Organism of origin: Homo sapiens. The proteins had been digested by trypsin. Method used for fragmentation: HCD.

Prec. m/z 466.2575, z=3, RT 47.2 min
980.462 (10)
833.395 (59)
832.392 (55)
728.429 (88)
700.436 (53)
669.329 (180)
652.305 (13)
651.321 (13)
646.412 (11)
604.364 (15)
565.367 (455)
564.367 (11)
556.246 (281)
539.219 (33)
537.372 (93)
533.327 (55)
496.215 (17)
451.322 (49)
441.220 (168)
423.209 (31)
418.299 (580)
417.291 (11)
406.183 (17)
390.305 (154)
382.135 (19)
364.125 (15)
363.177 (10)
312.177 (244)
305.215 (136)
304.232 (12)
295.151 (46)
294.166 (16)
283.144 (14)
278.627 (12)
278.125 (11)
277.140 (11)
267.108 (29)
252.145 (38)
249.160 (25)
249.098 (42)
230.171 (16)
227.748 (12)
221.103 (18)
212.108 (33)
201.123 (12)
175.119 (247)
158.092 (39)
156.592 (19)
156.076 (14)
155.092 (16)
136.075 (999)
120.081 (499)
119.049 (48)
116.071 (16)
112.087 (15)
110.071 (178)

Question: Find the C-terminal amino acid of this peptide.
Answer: Arginine, i.e. R.

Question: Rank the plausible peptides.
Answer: (+304.21)-LFYLDEHR
Conf.: 0.99
Alternatives: n/a

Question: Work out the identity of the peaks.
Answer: 136.08 imm. Y, 418.30 b1+, 120.08 imm. F, 565.37 b2+, 556.25 y4+, 175.12 y1+, 312.18 y2+, 669.33 y5+, 110.07 imm. H, 441.22 y3+, 390.31 a1+, 305.22 tag ion, 537.37 a2+, 728.43 b3+, 832.39 y6+, 700.44 a3+, 295.15 y2-NH3+, 249.10 EH-H2O internal, 158.09 y1-NH3+, 539.22 y4-NH3+, 212.11 y3-H2O++, 423.21 y3-H2O+, 267.11 EH internal, 156.59 y2++, 382.14 DEH internal, 294.17 y2-H2O+, 364.13 DEH-H2O internal, 112.09 imm. R-NH3, 651.32 y5-H2O+, 652.31 y5-NH3+, 278.63 y4++